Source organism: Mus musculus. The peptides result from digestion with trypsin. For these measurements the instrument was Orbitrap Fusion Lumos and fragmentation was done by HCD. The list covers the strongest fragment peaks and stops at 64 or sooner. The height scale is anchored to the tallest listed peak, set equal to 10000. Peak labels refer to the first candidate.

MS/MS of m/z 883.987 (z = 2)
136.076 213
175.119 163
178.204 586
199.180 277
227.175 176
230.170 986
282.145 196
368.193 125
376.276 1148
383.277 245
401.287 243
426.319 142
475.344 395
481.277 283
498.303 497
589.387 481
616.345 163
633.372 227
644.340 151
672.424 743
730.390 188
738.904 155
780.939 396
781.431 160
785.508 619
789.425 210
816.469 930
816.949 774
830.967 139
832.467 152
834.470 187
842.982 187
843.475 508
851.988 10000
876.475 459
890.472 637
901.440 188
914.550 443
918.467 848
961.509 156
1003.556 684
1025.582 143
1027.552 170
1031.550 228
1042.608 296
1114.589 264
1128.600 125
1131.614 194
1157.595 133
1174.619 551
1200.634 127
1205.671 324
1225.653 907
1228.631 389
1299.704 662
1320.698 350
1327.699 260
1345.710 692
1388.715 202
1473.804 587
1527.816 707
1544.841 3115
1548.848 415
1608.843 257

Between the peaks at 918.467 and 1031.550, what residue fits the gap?
The residue mass of leucine or isoleucine (L/I) is 113.084, which matches the gap of 113.083.

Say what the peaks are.
* 376.28 = y1 +K[+229.1629]
* 475.34 = y2 +V
* 589.39 = y3 +N
* 227.18 = b2 +LL
* 383.28 = b3 +R
* 498.30 = b4 +D
* 789.43 = b6 +YQ
* 918.47 = b7 +E
* 1031.55 = b8 +L
* 672.42 = y4-CH4SO
* 785.51 = y5-CH4SO
* 914.55 = y6-CH4SO
* 1042.61 = y7-CH4SO
* 1205.67 = y8-CH4SO
* 1320.70 = y9-CH4SO
* 481.28 = b4-NH3
* 644.34 = b5-NH3
* 901.44 = b7-NH3
* 1114.59 = b9-CH4SO
* 1228.63 = b10-CH4SO
* 1327.70 = b11-CH4SO
* 199.18 = a2
* 890.47 = a7
* 1003.56 = a8
* 851.99 = p-CH4SO 2+
* 136.08 = imm. Y
* 230.17 = intact tag

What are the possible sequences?
LLRDYQELM[+15.9949]NVK[+229.1629]
Match probability: 0.99
Competing matches: none